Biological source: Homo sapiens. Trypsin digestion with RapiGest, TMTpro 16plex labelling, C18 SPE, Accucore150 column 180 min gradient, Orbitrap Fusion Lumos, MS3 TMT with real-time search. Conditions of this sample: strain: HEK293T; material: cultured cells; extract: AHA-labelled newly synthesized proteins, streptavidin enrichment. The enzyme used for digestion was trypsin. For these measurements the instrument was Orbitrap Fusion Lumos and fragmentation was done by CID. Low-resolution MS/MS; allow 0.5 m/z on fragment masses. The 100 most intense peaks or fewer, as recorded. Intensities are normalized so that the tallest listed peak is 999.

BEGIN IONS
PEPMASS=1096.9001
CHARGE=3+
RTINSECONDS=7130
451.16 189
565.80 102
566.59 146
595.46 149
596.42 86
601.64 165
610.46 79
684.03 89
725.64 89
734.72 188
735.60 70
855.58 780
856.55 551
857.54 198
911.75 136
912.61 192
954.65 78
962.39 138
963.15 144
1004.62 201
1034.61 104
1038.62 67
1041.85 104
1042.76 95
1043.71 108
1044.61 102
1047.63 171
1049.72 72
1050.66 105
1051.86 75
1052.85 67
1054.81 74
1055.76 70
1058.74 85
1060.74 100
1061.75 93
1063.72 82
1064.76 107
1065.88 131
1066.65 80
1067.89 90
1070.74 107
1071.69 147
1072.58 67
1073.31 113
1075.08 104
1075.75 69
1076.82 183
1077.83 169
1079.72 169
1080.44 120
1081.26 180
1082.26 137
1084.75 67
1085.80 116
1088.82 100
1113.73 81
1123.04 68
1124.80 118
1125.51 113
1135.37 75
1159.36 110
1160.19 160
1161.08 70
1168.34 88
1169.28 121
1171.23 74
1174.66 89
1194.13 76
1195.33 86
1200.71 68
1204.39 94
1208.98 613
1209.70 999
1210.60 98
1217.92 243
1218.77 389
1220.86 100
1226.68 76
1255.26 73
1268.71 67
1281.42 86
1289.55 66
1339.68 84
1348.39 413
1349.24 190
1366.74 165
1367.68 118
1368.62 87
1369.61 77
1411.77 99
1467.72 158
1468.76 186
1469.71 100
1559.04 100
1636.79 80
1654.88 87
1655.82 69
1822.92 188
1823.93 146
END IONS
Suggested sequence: (tmtpro)-HEEEAFTAFTPAPEDSLASVPYPPLLR
Reliability: fairly confident
Next best: n/a
Modifications: a TMTpro tag on the N-terminus | Matched intensity: 27% | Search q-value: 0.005 | Protein match: Small ribosomal subunit protein mS34 (MRPS34, P82930) | Position in protein: 145-171 | Neutral mass: 3287.678 Da | Residues the ladder does not order: H1-A5, T7-A8, P11-A18, P21-Y22, P23-R27
Fragment annotation: y5 = 595.46, b8++ = 610.46, b9++ = 684.03, y7 = 855.58, y7 isotope = 856.55, y17++ = 911.75, y8 = 954.65, y18++ = 962.39, b6 = 1047.63, b18++ = 1124.80, b19-H2O++ = 1159.36, b19++ = 1168.34, y22++ = 1195.33, b20-H2O++ = 1208.98, b20++ = 1217.92, b9 = 1366.74, b9 isotope = 1367.68, b10 = 1467.72